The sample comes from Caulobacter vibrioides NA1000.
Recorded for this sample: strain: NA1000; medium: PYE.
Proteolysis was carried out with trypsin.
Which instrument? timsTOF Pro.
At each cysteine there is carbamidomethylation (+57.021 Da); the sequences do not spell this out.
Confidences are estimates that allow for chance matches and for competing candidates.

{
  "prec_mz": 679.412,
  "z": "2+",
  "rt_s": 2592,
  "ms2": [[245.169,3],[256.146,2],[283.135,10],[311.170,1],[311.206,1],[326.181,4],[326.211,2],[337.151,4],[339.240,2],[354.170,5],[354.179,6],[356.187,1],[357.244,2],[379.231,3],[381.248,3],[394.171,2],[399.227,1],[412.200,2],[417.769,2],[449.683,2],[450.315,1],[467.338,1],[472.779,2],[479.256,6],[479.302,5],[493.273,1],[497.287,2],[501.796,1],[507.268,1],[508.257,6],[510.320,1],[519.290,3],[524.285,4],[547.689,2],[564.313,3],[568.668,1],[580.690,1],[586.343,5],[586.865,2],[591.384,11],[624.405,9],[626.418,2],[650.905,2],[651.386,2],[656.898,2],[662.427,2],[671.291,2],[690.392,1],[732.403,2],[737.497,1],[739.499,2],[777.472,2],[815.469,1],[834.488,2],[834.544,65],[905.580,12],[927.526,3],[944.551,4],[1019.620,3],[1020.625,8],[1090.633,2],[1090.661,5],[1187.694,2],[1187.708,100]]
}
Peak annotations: y3 +LPK at 357.244, y6 +PAV at 624.405, y7 +L at 737.497, y8 +P at 834.544, y8^2 at 417.769, y9 +A at 905.580, y10 +N at 1019.620, y10^2 at 510.320, y11 +A at 1090.661, y12 +P at 1187.708, y13^2 +L at 650.905, b6 at 524.285, y3-H2O at 339.240, y10-NH3^2 at 501.796, int. PANA at 354.179, int. APLP at 379.231, int. LPAV at 381.248, int. PANAPL at 564.313, int. PLPAVL at 591.384
ID: GLPANAPLPAVLPK
Est. probability: 99%
Mods: none
Elemental formula: C64H108N16O16
Share of listed intensity explained: 66%
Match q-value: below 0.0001
Source protein: Di-/tripeptide transporter (CCNA_03524, A0A0H3CBT4)
Protein positions: 167-180
Measured neutral mass: 1356.809 Da
Residues the ladder does not order: P9-V11, L12-K14